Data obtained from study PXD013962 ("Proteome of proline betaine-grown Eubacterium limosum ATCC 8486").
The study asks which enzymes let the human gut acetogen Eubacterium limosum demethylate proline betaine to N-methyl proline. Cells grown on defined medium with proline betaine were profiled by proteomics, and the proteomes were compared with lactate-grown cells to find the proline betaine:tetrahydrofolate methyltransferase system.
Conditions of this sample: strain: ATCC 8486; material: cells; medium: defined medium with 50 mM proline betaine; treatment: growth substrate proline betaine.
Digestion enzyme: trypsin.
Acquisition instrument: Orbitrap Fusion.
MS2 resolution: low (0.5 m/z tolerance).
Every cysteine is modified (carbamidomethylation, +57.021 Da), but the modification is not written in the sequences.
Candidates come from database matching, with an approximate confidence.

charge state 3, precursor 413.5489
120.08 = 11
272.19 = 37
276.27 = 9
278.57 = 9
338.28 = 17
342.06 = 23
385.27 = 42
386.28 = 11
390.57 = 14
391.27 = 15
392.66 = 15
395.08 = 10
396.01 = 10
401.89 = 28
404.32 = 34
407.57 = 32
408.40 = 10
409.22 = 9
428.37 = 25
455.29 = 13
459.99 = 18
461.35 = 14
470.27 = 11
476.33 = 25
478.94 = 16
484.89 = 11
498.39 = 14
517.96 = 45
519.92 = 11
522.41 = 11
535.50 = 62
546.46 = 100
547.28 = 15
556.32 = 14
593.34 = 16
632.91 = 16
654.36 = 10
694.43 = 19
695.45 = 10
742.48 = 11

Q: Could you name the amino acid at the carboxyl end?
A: Arginine, R.

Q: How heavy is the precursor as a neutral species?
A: 1237.625 Da, which is the difference m/z − 1.00728 multiplied by 3.

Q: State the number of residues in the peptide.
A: Peptide length = 10 residues.

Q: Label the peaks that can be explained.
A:
120.08: imm(F)
338.28: y2
391.27: y3-H2O
392.66: y6++
407.57: precursor-H2O+++
455.29: b4
461.35: y7++
517.96: y8++
546.46: y9++
556.32: y4

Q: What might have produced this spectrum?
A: FGIHIDFAYR
Confidence: high

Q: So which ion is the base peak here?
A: Ion y9++ is the peak at m/z 546.46: the last 9 residues (GIHIDFAYR), charge 2+.